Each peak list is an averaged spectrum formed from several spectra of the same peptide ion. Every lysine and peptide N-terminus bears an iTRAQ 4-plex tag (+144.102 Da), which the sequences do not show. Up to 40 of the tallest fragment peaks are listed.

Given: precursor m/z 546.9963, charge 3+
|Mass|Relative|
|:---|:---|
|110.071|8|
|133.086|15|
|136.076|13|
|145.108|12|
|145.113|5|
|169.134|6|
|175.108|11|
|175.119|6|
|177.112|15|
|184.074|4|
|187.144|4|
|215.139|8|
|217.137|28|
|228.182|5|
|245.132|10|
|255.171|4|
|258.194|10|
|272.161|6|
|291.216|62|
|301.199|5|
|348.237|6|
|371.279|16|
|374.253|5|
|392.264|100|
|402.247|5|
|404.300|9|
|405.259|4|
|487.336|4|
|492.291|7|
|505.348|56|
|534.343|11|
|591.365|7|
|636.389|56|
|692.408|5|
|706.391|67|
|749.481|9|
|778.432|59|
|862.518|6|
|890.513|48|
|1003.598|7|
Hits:
#1 LLYGDALIMITK | very strong, 99%
Molecular formula: C71[13C]6H131N15[15N]2O19S; Calculated monoisotopic mass: 1637.9670 Da; Share of listed intensity explained: 74%; Order not fixed by the main ion series: A6-L7
Ions assigned: 291.216 y1, 392.264 y2, 505.348 y3, 636.389 y4, 749.481 y5, 258.194 b1, 371.279 b2, 534.343 b3, 591.365 b4, 706.391 b5, 890.513 b7, 1003.598 b8, 374.253 y2-18, 487.336 y3-18, 862.518 a7, 187.144 internal IT-28, 215.139 internal IT, 217.137 internal IM-28, 245.132 internal IM, 136.076 imm Y, 145.108 intact tag

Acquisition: Origin (species): Plasmodium falciparum. MS2 fragmentation method: HCD.